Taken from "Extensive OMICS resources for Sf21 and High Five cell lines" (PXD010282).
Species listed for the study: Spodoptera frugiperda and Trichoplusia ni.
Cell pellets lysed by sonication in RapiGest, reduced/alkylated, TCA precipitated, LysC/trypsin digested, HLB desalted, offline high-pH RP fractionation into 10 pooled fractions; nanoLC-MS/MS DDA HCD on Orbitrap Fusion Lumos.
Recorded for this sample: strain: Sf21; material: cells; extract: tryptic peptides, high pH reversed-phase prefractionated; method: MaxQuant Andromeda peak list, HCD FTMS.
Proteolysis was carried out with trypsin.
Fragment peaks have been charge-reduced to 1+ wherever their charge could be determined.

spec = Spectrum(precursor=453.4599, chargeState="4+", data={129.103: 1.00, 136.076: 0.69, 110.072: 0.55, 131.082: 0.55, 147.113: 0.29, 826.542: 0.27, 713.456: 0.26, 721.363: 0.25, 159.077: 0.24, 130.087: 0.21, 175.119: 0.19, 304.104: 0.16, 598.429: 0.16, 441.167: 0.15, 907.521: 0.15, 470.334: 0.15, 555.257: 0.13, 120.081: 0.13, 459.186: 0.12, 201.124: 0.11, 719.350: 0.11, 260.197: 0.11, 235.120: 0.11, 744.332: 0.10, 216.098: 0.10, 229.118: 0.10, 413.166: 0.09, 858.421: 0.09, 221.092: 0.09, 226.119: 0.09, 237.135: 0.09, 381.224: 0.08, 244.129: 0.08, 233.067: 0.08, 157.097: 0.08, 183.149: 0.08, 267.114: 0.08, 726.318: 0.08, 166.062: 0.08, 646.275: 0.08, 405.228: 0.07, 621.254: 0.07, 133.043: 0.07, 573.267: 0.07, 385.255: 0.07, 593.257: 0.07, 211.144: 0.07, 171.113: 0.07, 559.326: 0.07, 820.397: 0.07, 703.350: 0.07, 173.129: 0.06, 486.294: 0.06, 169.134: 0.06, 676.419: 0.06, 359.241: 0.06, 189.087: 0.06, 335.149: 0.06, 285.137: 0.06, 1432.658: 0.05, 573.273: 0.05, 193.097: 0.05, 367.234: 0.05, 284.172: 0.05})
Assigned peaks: Imm-H at 110.072 | Imm-F at 120.081 | y1-H2O at 129.103 | y1-NH3 at 130.087 | a2 at 131.082 | y1 at 147.113 | b2 at 159.077 | b3 at 216.098 | int GVS-H2O at 226.119 | int GVS at 244.129 | y2 at 284.172 | y3 at 381.224 | y6-H2O at 703.350 | y6 at 721.363 | y7 at 858.421 | y12-CH4SO at 1432.658
Sequences that fit:
  SAGVSEM[+15.9949]QFHPENPHK: 90%
PTMs: oxidation on M7
Formula: C77H115N23O26S
Precursor mass error: +0.0 ppm
Matched intensity: 42%
Cleavages seen: 7 of 15
Residues whose order the peaks leave open: S1-A2, V4-F9, P11-N13